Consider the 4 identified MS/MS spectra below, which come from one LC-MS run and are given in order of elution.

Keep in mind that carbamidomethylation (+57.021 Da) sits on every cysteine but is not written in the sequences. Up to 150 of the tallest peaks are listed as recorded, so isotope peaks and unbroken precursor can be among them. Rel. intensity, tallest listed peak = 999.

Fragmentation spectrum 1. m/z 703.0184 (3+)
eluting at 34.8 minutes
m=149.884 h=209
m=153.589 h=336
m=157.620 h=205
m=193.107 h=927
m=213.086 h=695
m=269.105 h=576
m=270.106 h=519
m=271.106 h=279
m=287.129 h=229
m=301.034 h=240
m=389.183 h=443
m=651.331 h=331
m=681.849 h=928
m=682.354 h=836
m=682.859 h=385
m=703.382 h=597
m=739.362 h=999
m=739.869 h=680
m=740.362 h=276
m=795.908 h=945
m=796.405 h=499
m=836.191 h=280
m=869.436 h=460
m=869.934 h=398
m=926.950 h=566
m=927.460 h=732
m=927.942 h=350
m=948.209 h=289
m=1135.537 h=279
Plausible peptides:
* VGPDFIDSGHHTAVTGRPSR picked at isotope +1 - 90%
Organism: Nitrospira moscoviensis
Fragment ions: int PD 213.086; int GPD 270.106; y13++ 681.849; y13++ M+1 682.354; y13++ M+2 682.859; y14++ 739.362; y14++ M+1 739.869; y15++ 795.908; y15++ M+1 796.405; y16++ 869.436; y16++ M+1 869.934; y17++ 926.950; y17++ M+1 927.460

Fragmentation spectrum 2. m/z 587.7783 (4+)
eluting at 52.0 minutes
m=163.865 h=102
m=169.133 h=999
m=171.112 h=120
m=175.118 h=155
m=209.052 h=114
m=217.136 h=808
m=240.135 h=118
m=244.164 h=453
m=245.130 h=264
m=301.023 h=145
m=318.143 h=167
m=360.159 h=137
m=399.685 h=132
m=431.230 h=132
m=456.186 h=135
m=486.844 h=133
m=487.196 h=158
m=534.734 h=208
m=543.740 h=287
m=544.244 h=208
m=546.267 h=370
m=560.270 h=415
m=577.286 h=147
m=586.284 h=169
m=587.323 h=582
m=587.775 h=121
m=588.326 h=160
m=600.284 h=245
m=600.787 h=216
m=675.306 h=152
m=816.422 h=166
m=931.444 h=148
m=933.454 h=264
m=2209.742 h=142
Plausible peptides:
* ECNHRFELLVQGSTEAACPK picked at isotope +2 - 90%
Organism: Nitrospira moscoviensis
Fragment ions: y2 244.164; b7++ 487.196; b8-H2O++ 534.734; b8++ 543.740; b8++ M+1 544.244; y5 546.267; b9++ 600.284; b9++ M+1 600.787; y6 675.306

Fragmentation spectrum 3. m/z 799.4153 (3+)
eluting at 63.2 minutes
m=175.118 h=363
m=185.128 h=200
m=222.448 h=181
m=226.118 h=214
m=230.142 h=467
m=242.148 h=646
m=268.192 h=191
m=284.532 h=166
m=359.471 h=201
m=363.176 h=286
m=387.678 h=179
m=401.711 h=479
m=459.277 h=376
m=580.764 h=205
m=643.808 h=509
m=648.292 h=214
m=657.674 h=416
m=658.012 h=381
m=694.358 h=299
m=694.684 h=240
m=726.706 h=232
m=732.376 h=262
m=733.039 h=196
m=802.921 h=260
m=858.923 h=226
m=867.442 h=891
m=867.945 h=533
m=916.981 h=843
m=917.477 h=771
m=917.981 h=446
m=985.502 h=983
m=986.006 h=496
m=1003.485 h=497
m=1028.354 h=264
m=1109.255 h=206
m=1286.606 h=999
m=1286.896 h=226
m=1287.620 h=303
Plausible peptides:
* ISPQHVETNIVIFDVEDQRR picked at isotope +1 - 90%
Organism: Nitrospira moscoviensis
Fragment ions: y1 175.118; int PQ 226.118; y3++ 230.142; int PQH 363.176; y6++ 401.711; y3 459.277; y18+++ 732.376; y13++ 802.921; y14-NH3++ 858.923; y14++ 867.442; y14++ M+1 867.945; y15++ 916.981; y15++ M+1 917.477; y15++ M+2 917.981; y16++ 985.502; y16++ M+1 986.006

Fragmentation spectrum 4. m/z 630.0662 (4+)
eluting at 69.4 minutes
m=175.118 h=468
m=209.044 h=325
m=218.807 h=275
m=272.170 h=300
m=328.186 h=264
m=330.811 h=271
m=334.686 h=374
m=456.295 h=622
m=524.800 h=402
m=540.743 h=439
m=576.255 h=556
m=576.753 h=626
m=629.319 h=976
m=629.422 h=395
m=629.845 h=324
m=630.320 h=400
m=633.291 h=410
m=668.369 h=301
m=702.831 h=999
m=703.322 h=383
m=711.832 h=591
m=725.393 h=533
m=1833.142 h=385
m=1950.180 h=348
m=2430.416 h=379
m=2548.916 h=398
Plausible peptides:
* DENEALRDHAIASLGQAGPDAIPR picked at isotope +1 - 90%
Organism: Nitrospira moscoviensis
Fragment ions: y1 175.118; y2 272.170; y6++ 334.686; y4 456.295; b9++ 540.743; b10++ 576.255; b10++ M+1 576.753; y6 668.369; b13-H2O++ 702.831; b13-NH3++ 703.322; b13++ 711.832; y7 725.393

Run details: Derived from Nitrospira moscoviensis. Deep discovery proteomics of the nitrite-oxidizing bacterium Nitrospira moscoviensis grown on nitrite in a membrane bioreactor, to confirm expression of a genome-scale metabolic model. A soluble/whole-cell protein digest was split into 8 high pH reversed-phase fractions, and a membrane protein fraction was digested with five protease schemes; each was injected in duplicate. The proteins had been digested by trypsin. Measured on Q Exactive.